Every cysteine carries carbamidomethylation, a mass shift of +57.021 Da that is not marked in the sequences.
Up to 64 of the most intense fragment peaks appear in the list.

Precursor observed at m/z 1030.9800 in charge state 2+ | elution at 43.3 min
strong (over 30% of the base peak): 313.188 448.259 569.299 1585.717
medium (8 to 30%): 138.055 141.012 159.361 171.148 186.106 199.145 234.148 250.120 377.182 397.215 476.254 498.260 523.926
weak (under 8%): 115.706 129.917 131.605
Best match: VVNYPFDDDEQGLATYSK (prob. 90%)
Calculated monoisotopic mass: 2059.9375 Da; Error: +3.9 ppm; Backbone bonds with an ion: 7 of 17; Protein: Carboxypeptidase D (CPD, O75976); Protein's organism: Homo sapiens; Neutral mass: 2059.945 Da
What each peak is: 313.188: b3 | 1585.717: y14 | 448.259: a4 | 569.299: y5 | 199.145: b2 | 498.260: y4 | 377.182: int VNY | 234.148: y2 | 476.254: b4 | 397.215: y3 | 171.148: a2

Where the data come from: Taxonomy: Homo sapiens. For these spectra the fragmentation method was HCD.